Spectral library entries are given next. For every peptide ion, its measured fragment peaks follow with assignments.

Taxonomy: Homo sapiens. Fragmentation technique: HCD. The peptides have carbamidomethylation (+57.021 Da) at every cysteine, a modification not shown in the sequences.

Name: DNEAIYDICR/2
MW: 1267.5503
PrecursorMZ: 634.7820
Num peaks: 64
88.040 11 a1
102.055 5 Imm-E
120.081 2
129.102 3
133.061 1
136.076 7 Imm-Y
143.045 3
147.113 2
155.082 1
157.133 2 internal AI-CO
170.056 1
173.092 1 internal EA-CO
175.119 13 y1
185.056 10
185.128 1 internal AI
195.040 5
201.087 5 internal EA
202.082 10 a2
212.066 11 b2-H2O
213.050 17 b2-NH3
226.082 2 internal NE-H2O
230.077 59 b2
244.093 5 internal NE
244.165 1
249.158 2
260.197 2
262.119 3
296.087 2
297.119 1 internal NEA-H2O
298.104 1
314.100 2
315.130 3 internal NEA
318.123 7 y2-NH3
324.082 4
331.124 4 a3
335.149 8 y2
341.109 5 b3-H2O
342.093 23 b3-NH3
343.127 2
349.114 3
359.119 40 b3
367.125 6
375.202 3
385.135 13
392.182 3 internal IYD
395.120 3
402.161 1 a4
412.146 5 b4-H2O
413.130 25 b4-NH3
430.157 30 b4
431.212 3 y3-NH3
448.234 32 y3
498.221 2
526.218 2 b5-NH3
543.243 4 b5
546.237 2 y4-NH3
563.260 26 y4
709.297 2 y5-NH3
726.323 100 y5
839.407 60 y6
910.445 49 y7
1021.480 2 y8-H2O
1039.488 15 y8
1041.484 1
How sure: 99%

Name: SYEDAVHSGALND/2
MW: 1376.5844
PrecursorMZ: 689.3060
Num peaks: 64
110.072 3 Imm-H
134.046 1 y1
136.077 11 Imm-Y
157.135 4 internal AL-CO
178.088 3
185.130 3 internal AL
189.052 4
213.052 3
214.036 6
223.109 100 a2
225.100 1 internal HS
228.136 4 internal LN
230.079 3 y2-H2O
231.063 17 y2-NH3
237.136 1 internal VH
248.090 22 y2
251.105 24 b2
265.120 1 internal YE-CO
293.115 4 internal YE
329.185 1 internal SGAL
344.148 4 y3-NH3
353.159 6 internal HSGA
361.173 1 y3
380.148 4 b3
423.202 3 internal DAVH
438.252 1
466.243 5
495.175 3 b4
552.249 4
566.216 4 b5
580.288 4
638.293 3
639.284 4
665.282 3 b6
678.290 1
695.317 1 y7-H2O
696.301 8 y7-NH3
713.328 13 y7
749.329 6
751.378 4
767.335 9
795.372 1 y8-NH3
802.343 5 b7
812.398 5 y8
862.415 3
865.419 4 y9-H2O
866.415 5 y9-NH3
880.420 5
883.437 5 y9
889.372 2 b8
946.399 5 b9
981.434 8 y10-NH3
989.439 5 a10
994.475 6
995.462 4
998.465 12 y10
999.450 6
1017.434 28 b10
1092.474 5
1102.538 3
1109.504 5 y11-H2O
1110.483 15 y11-NH3
1127.507 17 y11
1130.519 16 b11
How sure: 99%

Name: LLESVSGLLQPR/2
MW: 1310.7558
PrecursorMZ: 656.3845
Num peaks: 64
101.071 2 Imm-Q
102.055 3 Imm-E
110.072 8
120.081 8
129.102 8
130.064 2
136.076 7
147.112 2
159.113 2 internal SV-CO
175.119 8 y1
187.108 4 internal SV
199.071 7 internal ES-H2O
199.180 74 a2
215.139 2 internal LE-CO
217.082 2 internal ES
217.134 2
226.118 2 internal QP
227.175 49 b2
243.133 9 internal LE
244.134 1
245.129 5
252.133 1
255.145 2 y2-NH3
262.151 2
272.171 28 y2
282.181 6
290.185 2
298.139 7 internal ESV-H2O
312.155 6 internal LES-H2O
316.151 1 internal ESV
318.181 1
330.165 5 internal LES
344.938 2
356.217 11 b3
395.265 3
398.231 2
400.230 17 y3
401.238 2
411.222 5
424.178 2
425.240 8 b4-H2O
429.234 5 internal LESV
442.189 2
443.250 8 b4
496.311 2
513.315 18 y4
524.308 2 b5-H2O
547.816 2
569.299 2
626.397 7 y5
648.870 1
668.360 2 b7-H2O
683.420 34 y6
752.427 2
770.450 100 y7
781.445 2 b8-H2O
812.426 1
869.517 19 y8
938.542 2 y9-H2O
956.551 47 y9
1067.580 7 y10-H2O
1085.593 58 y10
1155.587 2
1198.668 3 y11
How sure: 99%

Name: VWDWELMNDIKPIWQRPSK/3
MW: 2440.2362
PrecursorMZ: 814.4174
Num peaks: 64
187.086 15
242.150 5
242.185 4 internal IK
258.160 42 a2
286.155 34 b2
302.114 25 internal WD
327.130 5
331.196 4 y3
343.160 4 internal NDI
361.118 5 internal MND
401.182 30 b3
431.154 25 internal DWE
442.034 4
470.337 9
474.203 10 internal LMND
487.297 4 y4
506.290 10 y8(2+)
544.241 15 internal DWEL
570.841 5
573.826 9
609.349 4
615.355 10 y5
655.383 8
659.384 8
741.407 16 y12(2+)
741.918 10
793.360 19
794.365 21
801.439 23 y6
802.430 5
806.928 22 y13(2+)
807.433 31 y13(2+) iso1
863.475 38 y14(2+)
865.450 4
883.473 5
914.515 5 y7
919.490 5 y15-NH3(2+)
927.998 24 y15(2+)
928.500 33 y15(2+) iso1
951.475 4
957.494 8
994.541 5 y8-NH3
1006.203 8
1006.514 11
1010.535 4
1011.572 100 y8
1014.513 10
1015.611 25
1021.042 33 y16(2+)
1055.601 19
1056.619 8
1069.544 8 y17-H2O(2+)
1070.039 14 y17-NH3(2+)
1078.554 72 y17(2+)
1125.642 4
1139.675 33 y9
1143.601 4
1171.590 17 y18(2+)
1176.603 4
1198.600 4
1252.760 12 y10
1367.763 4 y11
1481.821 11 y12
1612.847 7 y13
How sure: 99%